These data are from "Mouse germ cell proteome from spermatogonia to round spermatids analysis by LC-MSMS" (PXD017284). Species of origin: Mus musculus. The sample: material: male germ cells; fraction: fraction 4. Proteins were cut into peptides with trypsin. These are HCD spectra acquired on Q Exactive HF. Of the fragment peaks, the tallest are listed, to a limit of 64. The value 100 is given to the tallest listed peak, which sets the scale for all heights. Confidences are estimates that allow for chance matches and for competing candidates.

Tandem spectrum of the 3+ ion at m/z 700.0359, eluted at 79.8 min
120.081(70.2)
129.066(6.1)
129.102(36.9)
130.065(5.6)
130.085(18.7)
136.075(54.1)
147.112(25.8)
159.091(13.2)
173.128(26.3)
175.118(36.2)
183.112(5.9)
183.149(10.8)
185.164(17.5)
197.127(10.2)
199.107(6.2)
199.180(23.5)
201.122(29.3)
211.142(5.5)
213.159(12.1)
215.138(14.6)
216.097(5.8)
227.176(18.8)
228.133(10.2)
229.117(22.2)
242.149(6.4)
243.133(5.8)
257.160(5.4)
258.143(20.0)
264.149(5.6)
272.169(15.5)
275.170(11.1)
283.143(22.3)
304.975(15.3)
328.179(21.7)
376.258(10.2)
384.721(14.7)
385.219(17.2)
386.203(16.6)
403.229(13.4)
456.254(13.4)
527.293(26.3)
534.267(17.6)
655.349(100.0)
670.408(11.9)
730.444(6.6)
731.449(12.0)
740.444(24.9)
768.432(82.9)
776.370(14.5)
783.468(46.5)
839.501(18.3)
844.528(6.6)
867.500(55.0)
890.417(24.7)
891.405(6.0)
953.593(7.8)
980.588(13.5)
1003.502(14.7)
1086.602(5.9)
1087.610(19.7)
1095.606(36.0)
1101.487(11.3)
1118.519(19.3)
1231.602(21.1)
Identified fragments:
| m/z | ion |
|---|---|
| 655.349 | b6 |
| 768.432 | b7 |
| 867.500 | b8 |
| 129.102 | y1-18 |
| 1095.606 | b10 |
| 201.122 | int ID-28 |
| 527.293 | b5 |
| 147.112 | y1 |
| 890.417 | y7 |
| 229.117 | int ID |
| 328.179 | b6^2 |
| 1231.602 | y10 |
| 258.143 | y2-17 |
| 1118.519 | y9 |
| 130.085 | y1-17 |
| 839.501 | a8 |
| 534.267 | y4 |
| 185.164 | int LV-28 |
| 385.219 | y3-18 |
| 386.203 | y3-17 |
| 1003.502 | y8 |
| 384.721 | b7^2 |
| 215.138 | int EL-28 |
| 776.370 | y6 |
| 980.588 | b9 |
| 456.254 | b4 |
| 403.229 | y3 |
| 213.159 | int LV |
| 1101.487 | y9-17 |
| 275.170 | y2 |
| 228.133 | int LN |
| 242.149 | int QL |
| 243.133 | int EL |
| 264.149 | b5^2 |
| 257.160 | y2-18 |
Best hit: RGELAQLVIDLNNQMQQK
Confidence in the match: near certain
Mods: none; Chemical formula: C88H152N28O29S; Theoretical neutral mass: 2097.1001 Da; Matched intensity: 61%; Cleavages seen: 13 of 17; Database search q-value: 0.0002; Protein's organism: Mus musculus; Residues the ladder does not order: R1-L4, N13-Q14